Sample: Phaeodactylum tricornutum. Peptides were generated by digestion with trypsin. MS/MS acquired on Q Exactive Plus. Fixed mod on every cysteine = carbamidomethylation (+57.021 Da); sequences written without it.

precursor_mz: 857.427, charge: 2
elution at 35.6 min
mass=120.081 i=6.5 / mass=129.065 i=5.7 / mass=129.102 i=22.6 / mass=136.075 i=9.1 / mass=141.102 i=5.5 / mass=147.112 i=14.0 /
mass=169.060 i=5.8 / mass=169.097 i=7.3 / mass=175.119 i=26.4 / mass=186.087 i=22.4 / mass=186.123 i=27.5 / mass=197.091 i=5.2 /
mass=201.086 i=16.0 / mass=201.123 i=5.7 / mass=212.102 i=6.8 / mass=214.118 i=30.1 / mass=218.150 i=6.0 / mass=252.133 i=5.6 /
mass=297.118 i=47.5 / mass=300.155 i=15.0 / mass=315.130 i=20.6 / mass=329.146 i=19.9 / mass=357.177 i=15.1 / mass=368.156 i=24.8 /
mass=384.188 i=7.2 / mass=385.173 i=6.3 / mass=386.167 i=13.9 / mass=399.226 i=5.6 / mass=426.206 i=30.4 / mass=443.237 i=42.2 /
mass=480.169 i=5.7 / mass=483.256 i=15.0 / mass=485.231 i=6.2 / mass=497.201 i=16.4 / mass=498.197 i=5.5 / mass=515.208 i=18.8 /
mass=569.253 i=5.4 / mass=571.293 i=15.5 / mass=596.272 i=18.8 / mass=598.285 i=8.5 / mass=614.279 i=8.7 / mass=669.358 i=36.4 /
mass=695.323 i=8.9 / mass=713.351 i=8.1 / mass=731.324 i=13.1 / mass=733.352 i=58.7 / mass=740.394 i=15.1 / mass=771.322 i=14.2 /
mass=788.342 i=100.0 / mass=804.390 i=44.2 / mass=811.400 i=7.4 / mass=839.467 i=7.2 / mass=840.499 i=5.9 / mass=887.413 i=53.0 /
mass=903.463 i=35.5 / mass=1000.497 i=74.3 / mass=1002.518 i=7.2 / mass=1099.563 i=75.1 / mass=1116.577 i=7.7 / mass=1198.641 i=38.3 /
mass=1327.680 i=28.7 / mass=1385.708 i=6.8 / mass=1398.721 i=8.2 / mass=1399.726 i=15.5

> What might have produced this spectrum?
NVDPATNVVAPGM[Oxidation]VDAK
Confidence in the match: very high, 99%

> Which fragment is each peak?
ion	m/z
y1-18	129.102
y1	147.112
a2	186.123
b2-17	197.091
y2-17	201.123
b2	214.118
y2	218.150
b3	329.146
int PATN	384.188
int DPAT	385.173
b4	426.206
y9-18^2+	443.237
int PATNV	483.256
b6	598.285
y7-64	669.358
y7	733.352
y8-64	740.394
y8	804.390
b8	811.400
y9-64	839.467
y9	903.463
y10	1002.518
y11-17	1099.563
y11	1116.577
y14	1385.708

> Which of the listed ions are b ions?
b2, b3, b4, b6 and b8.

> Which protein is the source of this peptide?
Uncharacterized protein (PTTT1_LOCUS9437, A0A8J9SGI1), residues 6 to 22.

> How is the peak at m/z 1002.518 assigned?
m/z 1002.518, ion y10, the last 10 residues (VVAPGMVDAK), charge 1+.

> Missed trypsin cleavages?
The peptide contains none.